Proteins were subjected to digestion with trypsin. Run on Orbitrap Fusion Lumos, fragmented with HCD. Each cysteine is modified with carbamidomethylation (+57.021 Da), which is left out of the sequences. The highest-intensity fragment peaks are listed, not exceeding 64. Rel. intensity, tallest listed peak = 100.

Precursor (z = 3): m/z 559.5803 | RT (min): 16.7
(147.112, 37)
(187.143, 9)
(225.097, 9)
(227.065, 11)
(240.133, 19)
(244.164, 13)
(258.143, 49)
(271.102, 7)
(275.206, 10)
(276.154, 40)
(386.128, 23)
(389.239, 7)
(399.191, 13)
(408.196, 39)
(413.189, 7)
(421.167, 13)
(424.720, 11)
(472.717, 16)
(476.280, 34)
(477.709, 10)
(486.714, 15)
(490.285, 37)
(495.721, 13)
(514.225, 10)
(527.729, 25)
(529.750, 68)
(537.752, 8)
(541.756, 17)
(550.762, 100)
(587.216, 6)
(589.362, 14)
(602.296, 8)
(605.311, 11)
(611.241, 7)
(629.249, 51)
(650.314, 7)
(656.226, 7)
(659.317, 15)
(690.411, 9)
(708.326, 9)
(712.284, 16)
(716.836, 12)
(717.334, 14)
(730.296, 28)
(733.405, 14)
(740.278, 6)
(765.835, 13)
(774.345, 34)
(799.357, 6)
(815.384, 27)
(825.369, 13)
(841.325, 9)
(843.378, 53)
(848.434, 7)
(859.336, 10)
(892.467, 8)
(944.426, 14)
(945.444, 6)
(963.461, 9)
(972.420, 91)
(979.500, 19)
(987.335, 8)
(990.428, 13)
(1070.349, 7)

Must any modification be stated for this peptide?
Yes; acetylation on the N-terminus.

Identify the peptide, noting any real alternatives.
[Acetyl]-SDDNSHSSDTISNKK (confident)

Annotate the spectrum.
y1 = 147.112, y2 = 275.206, y4 = 476.280, y5 = 589.362, y6 = 690.411, y8 = 892.467, y9 = 979.500, y11++ = 602.296, y12++ = 659.317, y13++ = 716.836, y14++ = 774.345, y12-H2O++ = 650.314, y13-NH3++ = 708.326, y14-NH3++ = 765.835, b2-H2O = 227.065, b10-H2O = 1070.349, y13++ 13C = 717.334

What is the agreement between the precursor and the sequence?
The calculated m/z comes out at 559.5835, for an error of -5.6 ppm.

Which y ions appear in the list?
y1, y2, y4, y5, y6, y8, y9, y11, y12, y13 and y14.

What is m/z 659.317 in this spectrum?
That's y12++ at m/z 659.317, in other words the last 12 residues (NSHSSDTISNKK), charge 2+.